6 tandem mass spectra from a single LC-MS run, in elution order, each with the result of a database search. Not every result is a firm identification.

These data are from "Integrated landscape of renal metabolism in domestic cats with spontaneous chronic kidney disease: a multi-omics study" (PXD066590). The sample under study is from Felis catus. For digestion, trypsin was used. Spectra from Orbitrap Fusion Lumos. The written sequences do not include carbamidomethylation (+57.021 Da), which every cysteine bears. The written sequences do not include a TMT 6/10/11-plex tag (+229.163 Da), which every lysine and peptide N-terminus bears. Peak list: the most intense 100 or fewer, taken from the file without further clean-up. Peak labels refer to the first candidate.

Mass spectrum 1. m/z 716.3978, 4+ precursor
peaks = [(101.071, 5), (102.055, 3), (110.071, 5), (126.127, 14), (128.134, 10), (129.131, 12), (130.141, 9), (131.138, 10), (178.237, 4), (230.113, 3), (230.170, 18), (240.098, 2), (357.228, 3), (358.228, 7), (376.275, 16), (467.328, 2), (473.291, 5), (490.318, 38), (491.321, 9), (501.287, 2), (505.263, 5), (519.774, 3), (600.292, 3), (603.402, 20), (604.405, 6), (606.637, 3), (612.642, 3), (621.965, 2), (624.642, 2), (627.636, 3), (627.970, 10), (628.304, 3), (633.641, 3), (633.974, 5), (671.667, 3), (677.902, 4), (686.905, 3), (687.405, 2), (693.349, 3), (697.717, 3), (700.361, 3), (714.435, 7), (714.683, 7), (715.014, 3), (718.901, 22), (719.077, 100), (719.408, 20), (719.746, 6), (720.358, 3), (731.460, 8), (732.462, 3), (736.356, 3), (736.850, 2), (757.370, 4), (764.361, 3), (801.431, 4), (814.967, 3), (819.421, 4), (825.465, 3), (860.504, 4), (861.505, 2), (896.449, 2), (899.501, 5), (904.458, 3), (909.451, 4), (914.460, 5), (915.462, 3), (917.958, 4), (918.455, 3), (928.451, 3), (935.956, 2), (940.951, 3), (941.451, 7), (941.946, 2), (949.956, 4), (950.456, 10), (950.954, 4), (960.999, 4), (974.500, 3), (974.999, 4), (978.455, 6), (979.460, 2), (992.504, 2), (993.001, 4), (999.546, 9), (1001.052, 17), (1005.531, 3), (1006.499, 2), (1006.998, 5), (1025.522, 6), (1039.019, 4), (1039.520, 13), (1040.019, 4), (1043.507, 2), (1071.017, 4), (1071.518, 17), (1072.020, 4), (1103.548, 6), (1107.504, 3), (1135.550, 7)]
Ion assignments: no assignments
Interpretation: unassigned

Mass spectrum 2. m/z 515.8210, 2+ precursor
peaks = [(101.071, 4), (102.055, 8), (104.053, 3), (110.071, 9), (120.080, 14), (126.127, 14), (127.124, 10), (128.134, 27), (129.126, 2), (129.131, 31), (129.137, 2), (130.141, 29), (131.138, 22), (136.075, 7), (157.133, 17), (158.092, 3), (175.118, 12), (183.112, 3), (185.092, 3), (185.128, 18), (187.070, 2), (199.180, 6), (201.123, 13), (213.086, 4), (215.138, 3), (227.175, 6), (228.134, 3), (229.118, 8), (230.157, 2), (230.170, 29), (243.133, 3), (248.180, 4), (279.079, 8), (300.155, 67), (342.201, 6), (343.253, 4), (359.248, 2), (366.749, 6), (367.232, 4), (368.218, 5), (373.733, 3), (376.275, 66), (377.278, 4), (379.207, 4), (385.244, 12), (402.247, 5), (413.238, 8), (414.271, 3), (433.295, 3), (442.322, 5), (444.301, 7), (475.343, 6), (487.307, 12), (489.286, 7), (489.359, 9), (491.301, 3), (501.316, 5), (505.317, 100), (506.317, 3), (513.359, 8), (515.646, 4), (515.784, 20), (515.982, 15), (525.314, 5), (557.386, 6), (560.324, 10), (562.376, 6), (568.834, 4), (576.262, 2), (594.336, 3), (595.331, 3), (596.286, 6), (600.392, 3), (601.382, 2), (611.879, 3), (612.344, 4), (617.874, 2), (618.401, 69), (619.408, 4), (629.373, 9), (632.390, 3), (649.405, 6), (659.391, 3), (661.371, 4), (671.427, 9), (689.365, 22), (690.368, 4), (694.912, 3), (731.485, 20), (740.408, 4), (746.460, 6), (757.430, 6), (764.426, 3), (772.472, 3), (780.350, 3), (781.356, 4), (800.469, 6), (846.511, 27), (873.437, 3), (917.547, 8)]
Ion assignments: no assignments
Interpretation: unknown

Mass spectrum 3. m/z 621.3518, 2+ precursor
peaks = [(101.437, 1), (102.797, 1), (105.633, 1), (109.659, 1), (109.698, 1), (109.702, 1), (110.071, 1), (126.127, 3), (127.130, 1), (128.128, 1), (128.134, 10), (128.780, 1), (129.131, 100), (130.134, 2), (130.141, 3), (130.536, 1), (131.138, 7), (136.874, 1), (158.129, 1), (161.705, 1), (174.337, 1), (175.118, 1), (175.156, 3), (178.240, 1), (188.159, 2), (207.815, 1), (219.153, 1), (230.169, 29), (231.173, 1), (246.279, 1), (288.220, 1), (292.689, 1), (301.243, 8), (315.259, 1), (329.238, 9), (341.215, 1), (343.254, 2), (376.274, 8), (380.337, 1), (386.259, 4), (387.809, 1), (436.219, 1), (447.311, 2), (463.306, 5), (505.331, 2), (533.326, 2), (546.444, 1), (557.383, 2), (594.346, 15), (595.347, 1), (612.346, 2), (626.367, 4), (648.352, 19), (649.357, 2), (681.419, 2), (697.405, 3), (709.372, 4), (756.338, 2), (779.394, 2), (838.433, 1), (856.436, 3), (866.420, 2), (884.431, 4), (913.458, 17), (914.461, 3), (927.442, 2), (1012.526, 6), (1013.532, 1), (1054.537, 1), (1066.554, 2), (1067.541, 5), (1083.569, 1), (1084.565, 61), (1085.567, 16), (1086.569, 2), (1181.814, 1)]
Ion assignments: y1 +K 376.274, y2 +S 463.306, y3 +M 594.346, y6 +ATM(+15.99) 913.458, b1 +V 329.238, b4 +ATM(+15.99) 648.352, b5 +M 779.394, b6 +S 866.420, a1 301.243, a6 838.433, precursor-H2O^2+ 612.346, intact tag 230.169, tag reporter 126.127, tag reporter 127.130, tag reporter 128.128, tag reporter 128.134, tag reporter 129.131, tag reporter 130.134, tag reporter 130.141, tag reporter 131.138, intact tag isotope 231.173, y3 isotope 595.347, b4 isotope 649.357, y6 isotope 914.461
Interpretation: VATM(+15.99)MSK
Assignment confidence: 0.35

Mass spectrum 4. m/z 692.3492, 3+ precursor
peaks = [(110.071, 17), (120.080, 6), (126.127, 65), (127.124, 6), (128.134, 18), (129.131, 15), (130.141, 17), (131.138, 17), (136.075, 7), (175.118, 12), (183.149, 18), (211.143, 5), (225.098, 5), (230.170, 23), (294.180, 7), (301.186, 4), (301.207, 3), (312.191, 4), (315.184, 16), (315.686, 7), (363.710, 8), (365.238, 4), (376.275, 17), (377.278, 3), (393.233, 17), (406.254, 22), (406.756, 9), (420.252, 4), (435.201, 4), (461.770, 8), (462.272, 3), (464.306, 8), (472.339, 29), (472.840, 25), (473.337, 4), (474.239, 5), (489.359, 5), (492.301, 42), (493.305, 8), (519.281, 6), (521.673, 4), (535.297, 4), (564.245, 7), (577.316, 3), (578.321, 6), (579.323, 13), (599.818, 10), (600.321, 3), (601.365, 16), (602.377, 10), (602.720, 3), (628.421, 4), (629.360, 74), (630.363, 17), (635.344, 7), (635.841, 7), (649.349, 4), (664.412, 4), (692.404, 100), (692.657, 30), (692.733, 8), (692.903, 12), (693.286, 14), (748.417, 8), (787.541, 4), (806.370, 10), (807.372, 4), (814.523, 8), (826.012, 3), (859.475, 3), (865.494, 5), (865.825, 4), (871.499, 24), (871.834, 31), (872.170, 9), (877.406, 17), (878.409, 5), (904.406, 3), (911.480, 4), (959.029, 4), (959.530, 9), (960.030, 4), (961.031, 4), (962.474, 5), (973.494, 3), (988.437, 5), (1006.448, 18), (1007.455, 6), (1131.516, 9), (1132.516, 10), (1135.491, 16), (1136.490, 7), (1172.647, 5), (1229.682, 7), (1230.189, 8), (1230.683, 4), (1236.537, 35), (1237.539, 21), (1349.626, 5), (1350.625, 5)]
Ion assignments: no assignments
Interpretation: unassigned

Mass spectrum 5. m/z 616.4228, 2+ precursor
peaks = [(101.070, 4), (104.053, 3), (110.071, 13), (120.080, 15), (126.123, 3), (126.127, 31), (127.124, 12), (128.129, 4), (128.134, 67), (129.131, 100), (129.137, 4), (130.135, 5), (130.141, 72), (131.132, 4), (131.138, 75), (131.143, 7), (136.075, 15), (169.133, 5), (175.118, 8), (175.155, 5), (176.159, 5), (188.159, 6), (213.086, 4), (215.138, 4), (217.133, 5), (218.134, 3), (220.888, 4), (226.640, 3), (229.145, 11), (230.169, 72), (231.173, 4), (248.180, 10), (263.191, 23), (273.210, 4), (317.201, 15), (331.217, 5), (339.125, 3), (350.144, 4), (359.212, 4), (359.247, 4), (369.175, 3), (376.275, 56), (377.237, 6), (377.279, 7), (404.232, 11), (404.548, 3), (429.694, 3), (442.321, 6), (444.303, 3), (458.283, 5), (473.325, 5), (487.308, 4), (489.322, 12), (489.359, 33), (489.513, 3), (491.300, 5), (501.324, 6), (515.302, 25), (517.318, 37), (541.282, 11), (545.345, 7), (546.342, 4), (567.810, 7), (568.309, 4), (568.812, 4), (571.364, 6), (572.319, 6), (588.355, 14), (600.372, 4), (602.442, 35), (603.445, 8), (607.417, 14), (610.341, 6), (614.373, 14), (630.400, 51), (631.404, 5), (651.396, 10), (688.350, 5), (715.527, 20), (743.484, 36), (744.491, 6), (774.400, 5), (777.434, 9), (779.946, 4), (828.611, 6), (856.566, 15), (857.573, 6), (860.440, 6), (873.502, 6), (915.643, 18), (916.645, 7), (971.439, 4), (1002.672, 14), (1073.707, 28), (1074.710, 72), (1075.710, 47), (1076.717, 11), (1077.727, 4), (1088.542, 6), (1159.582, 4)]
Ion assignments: y1 +K 376.275, y2 +L 489.359, y3 +I 602.442, y4 +I 715.527, y5 +L 828.611, y6 +S 915.643, b1 +S 317.201, b2 +S 404.232, b3 +L 517.318, b4 +I 630.400, b5 +I 743.484, b6 +L 856.566, y1-NH3 359.247, a3 489.322, precursor-H2O^2+ 607.417, intact tag 230.169, tag reporter 126.123, tag reporter 126.127, tag reporter 127.124, tag reporter 128.129, tag reporter 128.134, tag reporter 129.131, tag reporter 129.137, tag reporter 130.135, tag reporter 130.141, tag reporter 131.132, tag reporter 131.138, tag reporter 131.143, intact tag isotope 231.173, y1 isotope 377.279, y3 isotope 603.445, b4 isotope 631.404, b5 isotope 744.491, b6 isotope 857.573, y6 isotope 916.645
Interpretation: SSLIILK
Assignment confidence: 0.75
Alternatives: SSILIIK (0.10)

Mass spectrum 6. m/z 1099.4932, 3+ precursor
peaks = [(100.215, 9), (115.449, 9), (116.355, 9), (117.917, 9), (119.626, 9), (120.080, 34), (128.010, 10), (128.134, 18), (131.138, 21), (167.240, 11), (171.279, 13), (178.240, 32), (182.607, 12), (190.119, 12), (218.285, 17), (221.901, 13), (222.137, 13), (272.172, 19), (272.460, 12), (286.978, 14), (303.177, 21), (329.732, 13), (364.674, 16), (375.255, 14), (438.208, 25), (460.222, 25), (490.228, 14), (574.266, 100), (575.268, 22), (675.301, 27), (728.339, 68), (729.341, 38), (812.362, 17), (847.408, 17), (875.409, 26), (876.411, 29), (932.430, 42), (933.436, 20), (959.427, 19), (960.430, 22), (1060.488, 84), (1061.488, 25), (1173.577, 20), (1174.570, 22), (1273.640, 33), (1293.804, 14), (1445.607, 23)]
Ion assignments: no assignments
Interpretation: unknown
Seems to contain ions of: DDNPGFGQLVTPEADAM(+15.99)CTAFHENEQR/3 at m/z 1098.82, with y2 303.177, b2 460.222, b3 574.266, y5 675.301, b5 728.339, y6 812.362, b6 875.409, b7 932.430, y7 959.427, b8 1060.488, b9 1173.577